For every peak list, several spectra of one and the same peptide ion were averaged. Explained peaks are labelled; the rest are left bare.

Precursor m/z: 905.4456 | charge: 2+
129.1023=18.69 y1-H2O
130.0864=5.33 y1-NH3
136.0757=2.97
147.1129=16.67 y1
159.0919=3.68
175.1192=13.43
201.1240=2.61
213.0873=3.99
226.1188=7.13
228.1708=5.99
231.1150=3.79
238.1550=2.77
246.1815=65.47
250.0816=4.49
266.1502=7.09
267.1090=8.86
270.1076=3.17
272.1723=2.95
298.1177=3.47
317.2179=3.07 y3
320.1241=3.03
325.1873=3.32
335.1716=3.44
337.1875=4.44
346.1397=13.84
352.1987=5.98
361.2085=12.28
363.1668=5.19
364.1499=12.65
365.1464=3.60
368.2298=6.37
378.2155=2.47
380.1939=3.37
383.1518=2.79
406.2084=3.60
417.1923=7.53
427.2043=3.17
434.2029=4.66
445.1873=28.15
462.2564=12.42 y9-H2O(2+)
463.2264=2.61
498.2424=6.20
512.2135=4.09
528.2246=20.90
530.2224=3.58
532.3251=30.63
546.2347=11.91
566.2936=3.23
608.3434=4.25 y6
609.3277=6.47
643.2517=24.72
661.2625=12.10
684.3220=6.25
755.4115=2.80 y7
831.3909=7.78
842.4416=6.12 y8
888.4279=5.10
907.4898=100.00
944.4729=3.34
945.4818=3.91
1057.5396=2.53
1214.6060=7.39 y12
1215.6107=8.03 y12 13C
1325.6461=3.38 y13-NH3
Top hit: (bio)-GLAQGTDVSFGSFGLK 90%
PTMs: biotinylation on the N-terminus
Chemical formula: C81H124N20O25S
Share of listed intensity explained: 14%
Source protein: Large ribosomal subunit protein uL16 (rplP, P0ADY7)
Location: 19-34
Taxon: Escherichia coli
Order taken from the database: G1-Q4, G5-V8, G11-F13, G14-L15

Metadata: The sample originates from Escherichia coli. Peptides were fragmented with HCD.